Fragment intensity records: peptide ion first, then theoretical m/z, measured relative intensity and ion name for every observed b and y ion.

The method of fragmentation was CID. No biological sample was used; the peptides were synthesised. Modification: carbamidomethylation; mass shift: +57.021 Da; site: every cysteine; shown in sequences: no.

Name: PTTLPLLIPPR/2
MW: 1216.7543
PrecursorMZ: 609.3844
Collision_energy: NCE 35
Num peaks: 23
175.119 2 y(1)
199.108 5 b(2)
272.172 1 y(2)
298.200 2 y(5)^2
300.155 8 b(3)
369.224 73 y(3)
403.268 7 y(7)^2
413.239 21 b(4)
459.810 3 y(8)^2
482.309 16 y(4)
510.292 4 b(5)
510.334 4 y(9)^2
595.393 16 y(5)
623.376 2 b(6)
708.477 4 y(6)
736.460 12 b(7)
805.529 100 y(7)
849.544 53 b(8)
918.614 7 y(8)
946.597 2 b(9)
1019.661 17 y(9)
1043.650 2 b(10)
1120.709 3 y(10)

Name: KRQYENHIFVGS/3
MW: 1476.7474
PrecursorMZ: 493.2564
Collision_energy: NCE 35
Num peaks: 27
143.105 1 b(2)^2
163.071 6 y(2)
207.135 1 b(3)^2
262.140 3 y(3)
285.203 1 b(2)
288.666 1 b(4)^2
387.201 1 y(7)^2
409.208 3 y(4)
410.209 1 b(6)^2
413.262 1 b(3)
478.738 3 b(7)^2
522.292 1 y(5)
533.254 1 y(9)^2
576.325 1 b(4)
597.283 1 y(10)^2
658.349 76 b(10)^2
659.351 100 y(6)
675.333 1 y(11)^2
686.860 67 b(11)^2
705.368 1 b(5)
773.394 1 y(7)
819.411 1 b(6)
902.437 1 y(8)
956.470 1 b(7)
1065.500 1 y(9)
1069.554 1 b(8)
1216.622 1 b(9)

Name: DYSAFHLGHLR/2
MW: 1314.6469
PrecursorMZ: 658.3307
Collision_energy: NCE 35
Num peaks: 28
279.098 4 b(2)
288.203 8 y(2)
298.187 1 y(5)^2
361.151 1 b(6)^2
366.717 8 y(6)^2
417.693 1 b(7)^2
425.262 8 y(3)
437.167 2 b(4)
440.251 10 y(7)^2
446.203 1 b(8)^2
475.770 9 y(8)^2
482.283 40 y(4)
514.733 2 b(9)^2
519.286 31 y(9)^2
571.275 5 b(10)^2
584.235 8 b(5)
595.367 34 y(5)
600.817 100 y(10)^2
721.294 16 b(6)
732.426 45 y(6)
834.378 21 b(7)
879.495 27 y(7)
891.400 7 b(8)
950.532 13 y(8)
1028.458 8 b(9)
1037.564 11 y(9)
1141.542 9 b(10)
1200.627 1 y(10)

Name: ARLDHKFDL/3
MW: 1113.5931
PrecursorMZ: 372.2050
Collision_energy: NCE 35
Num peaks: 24
132.102 10 y(1)
171.118 1 b(3)^2
228.146 2 b(2)
228.632 2 b(4)^2
247.129 2 y(2)
261.650 1 y(4)^2
297.161 17 b(5)^2
330.179 22 y(5)^2
341.230 1 b(3)
361.209 24 b(6)^2
387.693 1 y(6)^2
394.197 1 y(3)
434.743 27 b(7)^2
444.235 10 y(7)^2
456.257 28 b(4)
492.257 100 b(8)^2
522.285 13 y(8)^2
522.292 13 y(4)
593.315 6 b(5)
659.351 1 y(5)
721.410 2 b(6)
774.378 1 y(6)
868.479 1 b(7)
887.462 1 y(7)

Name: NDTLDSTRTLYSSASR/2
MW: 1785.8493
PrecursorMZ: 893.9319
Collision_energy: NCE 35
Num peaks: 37
262.151 1 y(2)
331.125 1 b(3)
333.188 1 y(3)
420.220 1 y(4)
444.209 1 b(4)
452.212 1 b(8)^2
502.736 1 b(9)^2
507.252 3 y(5)
559.236 1 b(5)
559.278 1 b(10)^2
571.302 3 y(10)^2
614.818 70 y(11)^2
646.268 1 b(6)
670.315 7 y(6)
672.331 3 y(12)^2
684.326 1 b(12)^2
727.842 1 b(13)^2
728.873 4 y(13)^2
747.316 2 b(7)
763.360 2 b(14)^2
779.397 100 y(14)^2
783.400 5 y(7)
836.910 4 y(15)^2
884.447 30 y(8)
903.417 1 b(8)
1004.464 1 b(9)
1040.548 1 y(9)
1117.548 3 b(10)
1141.596 1 y(10)
1228.628 1 y(11)
1280.612 5 b(11)
1343.655 1 y(12)
1367.644 2 b(12)
1454.676 2 b(13)
1456.739 1 y(13)
1525.713 2 b(14)
1612.745 3 b(15)